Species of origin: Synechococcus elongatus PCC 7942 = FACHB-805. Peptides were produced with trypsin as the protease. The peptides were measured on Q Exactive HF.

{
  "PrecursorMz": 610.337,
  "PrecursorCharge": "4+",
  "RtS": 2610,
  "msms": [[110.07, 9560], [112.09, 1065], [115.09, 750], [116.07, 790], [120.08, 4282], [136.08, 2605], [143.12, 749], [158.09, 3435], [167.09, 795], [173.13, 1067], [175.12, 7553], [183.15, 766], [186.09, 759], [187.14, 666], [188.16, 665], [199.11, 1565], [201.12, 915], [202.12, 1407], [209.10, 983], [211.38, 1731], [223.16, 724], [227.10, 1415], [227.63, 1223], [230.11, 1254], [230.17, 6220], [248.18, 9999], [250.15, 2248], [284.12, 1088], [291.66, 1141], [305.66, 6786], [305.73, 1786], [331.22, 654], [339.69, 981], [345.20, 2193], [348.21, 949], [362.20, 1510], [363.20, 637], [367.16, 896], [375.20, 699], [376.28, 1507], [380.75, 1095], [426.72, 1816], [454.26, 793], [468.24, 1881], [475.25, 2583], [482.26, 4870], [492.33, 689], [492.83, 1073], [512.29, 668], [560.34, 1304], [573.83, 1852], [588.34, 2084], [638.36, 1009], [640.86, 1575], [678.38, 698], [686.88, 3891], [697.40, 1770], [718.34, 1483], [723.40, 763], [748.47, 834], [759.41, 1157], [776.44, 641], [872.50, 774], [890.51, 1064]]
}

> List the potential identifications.
(tmt)-DHQLETLPEGTVIGTSSLRR
How sure: 99%

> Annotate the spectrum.
H immonium (110.07); R-NH3 immonium (112.09); y(1)-NH3+ (158.09); int TV-CO (173.13); y(1)+ (175.12); int PE-CO (199.11); int TV (201.12); int PE (227.10); whole tag (230.17); int PEG (284.12); b(3)++ (305.66); y(2)+ (331.22); b(1)+ (345.20); b(4)++ (362.20); b(5)++ (426.72); a(2)+ (454.26); b(6)-H2O++ (468.24); b(2)+ (482.26); y(11)++ (573.83); y(12)++ (638.36); y(13)++ (686.88); b(4)+ (723.40); y(7)-NH3+ (759.41); y(7)+ (776.44); y(8)-NH3+ (872.50)

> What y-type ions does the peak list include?
y1, y2, y7, y11, y12 and y13.